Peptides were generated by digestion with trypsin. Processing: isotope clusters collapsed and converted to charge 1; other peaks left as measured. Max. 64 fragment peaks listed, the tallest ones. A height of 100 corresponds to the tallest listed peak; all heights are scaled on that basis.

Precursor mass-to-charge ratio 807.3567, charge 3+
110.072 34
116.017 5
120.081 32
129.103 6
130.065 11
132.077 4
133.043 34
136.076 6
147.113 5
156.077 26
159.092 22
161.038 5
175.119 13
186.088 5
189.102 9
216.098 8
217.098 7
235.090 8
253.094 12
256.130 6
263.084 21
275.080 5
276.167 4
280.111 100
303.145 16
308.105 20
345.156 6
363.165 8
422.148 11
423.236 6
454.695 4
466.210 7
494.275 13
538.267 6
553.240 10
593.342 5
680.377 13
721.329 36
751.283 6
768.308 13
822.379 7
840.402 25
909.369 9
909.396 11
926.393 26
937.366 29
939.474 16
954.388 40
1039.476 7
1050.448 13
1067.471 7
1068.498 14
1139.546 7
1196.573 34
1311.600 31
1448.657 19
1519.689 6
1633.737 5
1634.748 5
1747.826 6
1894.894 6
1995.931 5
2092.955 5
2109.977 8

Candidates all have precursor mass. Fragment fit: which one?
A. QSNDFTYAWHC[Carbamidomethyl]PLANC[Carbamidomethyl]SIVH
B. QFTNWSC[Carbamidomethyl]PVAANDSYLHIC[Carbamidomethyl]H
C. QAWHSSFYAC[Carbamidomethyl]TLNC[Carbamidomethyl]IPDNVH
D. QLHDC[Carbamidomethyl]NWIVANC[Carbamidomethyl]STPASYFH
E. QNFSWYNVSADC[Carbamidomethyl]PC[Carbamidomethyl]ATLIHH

Answer D: QLHDC[Carbamidomethyl]NWIVANC[Carbamidomethyl]STPASYFH.

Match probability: 0.99
Peak annotations: 954.388 (b7) | 721.329 (y6) | 110.072 (H immonium) | 133.043 (C(cam) immonium) | 120.081 (F immonium) | 937.366 (b7-NH3) | 926.393 (a7) | 156.077 (y1) | 159.092 (W immonium) | 1448.657 (y13-H2O) | 303.145 (y2) | 1050.448 (b8-NH3) | 768.308 (b6) | 553.240 (y4) | 822.379 (y7) | 1067.471 (b8) | 1039.476 (a8) | 466.210 (y3) | 136.076 (Y immonium) | 751.283 (b6-NH3) | 256.130 (internal PAS) | 1634.748 (y14-H2O)